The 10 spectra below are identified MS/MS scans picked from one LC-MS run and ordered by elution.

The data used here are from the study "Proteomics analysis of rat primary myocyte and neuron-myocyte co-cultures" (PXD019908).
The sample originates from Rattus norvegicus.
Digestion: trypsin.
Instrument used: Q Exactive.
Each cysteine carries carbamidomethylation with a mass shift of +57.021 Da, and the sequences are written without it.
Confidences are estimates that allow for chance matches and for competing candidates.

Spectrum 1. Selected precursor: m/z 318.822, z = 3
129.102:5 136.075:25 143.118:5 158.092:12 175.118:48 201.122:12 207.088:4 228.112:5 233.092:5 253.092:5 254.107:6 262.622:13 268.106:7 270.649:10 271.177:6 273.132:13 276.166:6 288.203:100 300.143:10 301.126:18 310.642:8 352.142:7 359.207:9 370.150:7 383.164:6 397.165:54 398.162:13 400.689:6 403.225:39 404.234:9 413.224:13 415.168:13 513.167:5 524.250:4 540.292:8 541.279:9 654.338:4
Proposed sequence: HYNHDLR
Reliability: near certain
Peak identities: 136.075 [immonium Y]; 158.092 [y1-NH3]; 175.118 [y1]; 253.092 [internal HD]; 268.106 [b4-NH3^2]; 270.649 [y4^2]; 271.177 [y2-NH3]; 273.132 [a2]; 288.203 [y2]; 301.126 [b2]; 397.165 [b3-H2O]; 400.689 [y6-NH3^2]; 403.225 [y3]; 415.168 [b3]; 540.292 [y4]; 654.338 [y5]

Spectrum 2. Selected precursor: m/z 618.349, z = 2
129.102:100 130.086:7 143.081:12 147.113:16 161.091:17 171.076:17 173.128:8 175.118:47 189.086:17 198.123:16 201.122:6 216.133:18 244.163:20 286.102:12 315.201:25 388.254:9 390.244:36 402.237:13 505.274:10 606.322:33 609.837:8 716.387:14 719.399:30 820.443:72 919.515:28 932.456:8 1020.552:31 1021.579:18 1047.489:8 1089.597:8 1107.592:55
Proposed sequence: KSTVTITDSKR
Reliability: near certain
Peak identities: 161.091 [internal ST-CO]; 171.076 [internal ST-H2O]; 173.128 [internal TV-CO]; 175.118 [y1]; 189.086 [internal ST]; 198.123 [b2-H2O]; 201.122 [internal TV]; 216.133 [b2]; 390.244 [y3]; 505.274 [y4]; 606.322 [y5]; 609.837 [p-NH3^2]; 719.399 [y6]; 820.443 [y7]; 919.515 [y8]; 1020.552 [y9]; 1089.597 [y10-H2O]; 1107.592 [y10]

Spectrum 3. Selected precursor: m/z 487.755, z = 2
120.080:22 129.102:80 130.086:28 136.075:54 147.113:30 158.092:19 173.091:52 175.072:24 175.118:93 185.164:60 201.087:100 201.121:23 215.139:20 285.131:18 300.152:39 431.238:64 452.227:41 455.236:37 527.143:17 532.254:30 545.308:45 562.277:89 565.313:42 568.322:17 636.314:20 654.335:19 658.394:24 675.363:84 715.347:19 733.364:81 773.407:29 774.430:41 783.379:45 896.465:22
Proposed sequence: AEVLMGAQR
Reliability: near certain
Peak identities: 158.092 [y1-NH3]; 173.091 [a2]; 175.118 [y1]; 201.087 [b2]; 300.152 [b3]; 431.238 [y4]; 562.277 [y5]; 654.335 [b7-H2O]; 675.363 [y6]; 774.430 [y7]; 783.379 [b8-NH3]

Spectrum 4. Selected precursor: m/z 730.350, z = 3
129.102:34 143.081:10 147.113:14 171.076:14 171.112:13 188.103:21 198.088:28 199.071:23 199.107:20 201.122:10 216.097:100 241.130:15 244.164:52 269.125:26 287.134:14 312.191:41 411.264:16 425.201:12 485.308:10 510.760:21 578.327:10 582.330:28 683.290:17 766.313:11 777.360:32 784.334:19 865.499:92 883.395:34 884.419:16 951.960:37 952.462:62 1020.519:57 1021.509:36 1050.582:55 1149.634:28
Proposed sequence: NTAPPTEEETVPGKDMTFPK
Reliability: very likely
Peak identities: 129.102 [y1-H2O]; 147.113 [y1]; 188.103 [a2]; 198.088 [b2-H2O]; 199.071 [b2-NH3]; 216.097 [b2]; 244.164 [y2]; 269.125 [b3-H2O]; 287.134 [b3]; 425.201 [internal PPTE]; 510.760 [y9^2]; 683.290 [internal PPTEEE]; 951.960 [y17^2]; 952.462 [y17^2+i]; 1020.519 [y9]

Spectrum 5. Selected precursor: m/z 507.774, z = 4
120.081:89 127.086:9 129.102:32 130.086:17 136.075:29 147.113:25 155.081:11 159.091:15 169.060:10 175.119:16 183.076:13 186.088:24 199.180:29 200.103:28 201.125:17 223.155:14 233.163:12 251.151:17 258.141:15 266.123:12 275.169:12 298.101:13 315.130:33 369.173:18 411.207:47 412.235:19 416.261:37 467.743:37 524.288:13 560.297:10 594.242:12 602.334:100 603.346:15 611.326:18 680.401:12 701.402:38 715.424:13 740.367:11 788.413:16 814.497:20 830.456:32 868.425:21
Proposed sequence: HLATHFNLLIGAEAQHQK
Reliability: near certain
Peak identities: 120.081 [immonium F]; 129.102 [y1-H2O]; 130.086 [y1-NH3]; 147.113 [y1]; 223.155 [a2]; 251.151 [b2]; 258.141 [y2-NH3]; 275.169 [y2]; 411.207 [b7^2]; 412.235 [y3]; 467.743 [b8^2]; 524.288 [b9^2]; 560.297 [b5]; 611.326 [y5]; 740.367 [y6]; 868.425 [y8]

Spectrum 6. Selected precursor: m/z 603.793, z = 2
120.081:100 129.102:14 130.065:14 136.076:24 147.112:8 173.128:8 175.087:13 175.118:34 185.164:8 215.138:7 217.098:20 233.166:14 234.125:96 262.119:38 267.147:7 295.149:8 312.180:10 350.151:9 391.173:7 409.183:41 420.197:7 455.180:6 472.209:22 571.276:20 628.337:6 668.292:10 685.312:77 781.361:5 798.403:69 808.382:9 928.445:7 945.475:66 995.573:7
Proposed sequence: NFFINVCHR
Reliability: near certain
Peak identities: 120.081 [immonium F]; 175.118 [y1]; 234.125 [a2]; 262.119 [b2]; 295.149 [y2-NH3]; 312.180 [y2]; 391.173 [b3-H2O]; 409.183 [b3]; 455.180 [y3-NH3]; 472.209 [y3]; 571.276 [y4]; 668.292 [y5-NH3]; 685.312 [y5]; 798.403 [y6]; 928.445 [y7-NH3]; 945.475 [y7]

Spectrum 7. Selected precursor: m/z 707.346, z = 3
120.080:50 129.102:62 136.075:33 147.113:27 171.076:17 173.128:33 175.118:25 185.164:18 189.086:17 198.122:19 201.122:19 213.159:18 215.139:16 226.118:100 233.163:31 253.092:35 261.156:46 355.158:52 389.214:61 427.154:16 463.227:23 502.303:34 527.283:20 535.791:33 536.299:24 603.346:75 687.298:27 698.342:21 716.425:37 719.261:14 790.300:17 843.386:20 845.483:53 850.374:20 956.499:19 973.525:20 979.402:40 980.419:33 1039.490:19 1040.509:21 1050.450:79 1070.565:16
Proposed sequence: LFSSHDYEAPQEITLGANK
Reliability: near certain
Peak identities: 120.080 [immonium F]; 129.102 [y1-H2O]; 136.075 [immonium Y]; 147.113 [y1]; 198.122 [internal PQ-CO]; 215.139 [internal IT]; 226.118 [internal PQ]; 233.163 [a2]; 253.092 [internal HD]; 261.156 [b2]; 355.158 [internal PQE]; 389.214 [y4]; 427.154 [internal SSHD]; 502.303 [y5]; 527.283 [y10-NH3^2]; 535.791 [y10^2]; 603.346 [y6]; 687.298 [b6]; 716.425 [y7]; 845.483 [y8]; 850.374 [b7]; 956.499 [y9-NH3]; 973.525 [y9]; 979.402 [b8]; 1050.450 [b9]; 1070.565 [y10]

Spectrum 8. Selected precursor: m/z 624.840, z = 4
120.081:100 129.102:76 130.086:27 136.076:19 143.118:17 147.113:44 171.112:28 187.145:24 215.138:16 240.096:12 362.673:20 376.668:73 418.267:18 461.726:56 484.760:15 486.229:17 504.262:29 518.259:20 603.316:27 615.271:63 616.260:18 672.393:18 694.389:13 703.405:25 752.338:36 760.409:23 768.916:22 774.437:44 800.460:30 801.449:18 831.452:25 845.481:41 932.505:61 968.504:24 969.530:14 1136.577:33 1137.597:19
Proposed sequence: RAEEEHLGILGPLIHADVGDKVK
Reliability: very likely
Peak identities: 129.102 [y1-H2O]; 130.086 [y1-NH3]; 147.113 [y1]; 376.668 [b6^2]; 461.726 [b8^2]; 484.760 [y9^2]; 486.229 [b4]; 518.259 [b9^2]; 603.316 [b11^2]; 615.271 [b5]; 752.338 [b6]; 760.409 [y7]; 831.452 [y8]; 968.504 [y9]

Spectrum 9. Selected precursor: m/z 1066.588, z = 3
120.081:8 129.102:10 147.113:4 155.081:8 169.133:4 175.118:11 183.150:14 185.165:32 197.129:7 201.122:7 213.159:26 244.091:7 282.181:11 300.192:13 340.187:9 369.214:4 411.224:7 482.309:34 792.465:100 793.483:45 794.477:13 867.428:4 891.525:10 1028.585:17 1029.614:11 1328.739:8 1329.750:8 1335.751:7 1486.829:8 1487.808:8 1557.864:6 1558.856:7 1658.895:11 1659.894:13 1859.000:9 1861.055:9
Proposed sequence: VLSSSGPLEASVLVSITASASNVHVPGGVPPIR
Reliability: very likely
Peak identities: 155.081 [internal GP]; 169.133 [internal VP-CO]; 175.118 [y1]; 185.165 [a2]; 197.129 [internal VP]; 201.122 [internal LS]; 213.159 [b2]; 282.181 [b3-H2O]; 300.192 [b3]; 340.187 [internal PLE]; 369.214 [b4-H2O]; 411.224 [internal PLEA]; 482.309 [y4]; 792.465 [y8]; 891.525 [y9]; 1028.585 [y10]; 1328.739 [y13]; 1329.750 [y13+i]; 1486.829 [y15]; 1557.864 [y16]; 1558.856 [y16+i]; 1658.895 [y17]; 1659.894 [y17+i]; 1859.000 [y19]

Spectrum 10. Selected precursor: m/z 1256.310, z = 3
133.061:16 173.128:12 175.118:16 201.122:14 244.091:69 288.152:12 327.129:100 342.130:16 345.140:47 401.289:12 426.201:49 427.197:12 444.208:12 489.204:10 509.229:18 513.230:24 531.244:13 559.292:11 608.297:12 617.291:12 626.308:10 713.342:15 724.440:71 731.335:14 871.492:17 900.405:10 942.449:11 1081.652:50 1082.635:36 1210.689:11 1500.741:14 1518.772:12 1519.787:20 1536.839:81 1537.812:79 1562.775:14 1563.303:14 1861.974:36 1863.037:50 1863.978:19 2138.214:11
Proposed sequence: DQTVSLSPSLFNPEDFKPLDPTQEPIFPPELLR
Reliability: very likely
Peak identities: 173.128 [internal TV-CO]; 175.118 [y1]; 201.122 [internal TV]; 244.091 [b2]; 288.152 [internal TVS]; 327.129 [b3-H2O]; 342.130 [internal PED]; 345.140 [b3]; 401.289 [y3]; 426.201 [b4-H2O]; 444.208 [b4]; 513.230 [b5-H2O]; 531.244 [b5]; 617.291 [internal PEDFK]; 626.308 [b6-H2O]; 713.342 [b7-H2O]; 724.440 [y6]; 871.492 [y7]; 1081.652 [y9]; 1210.689 [y10]; 1518.772 [y26^2]; 1519.787 [y13-NH3]; 1536.839 [y13]; 1861.974 [y16]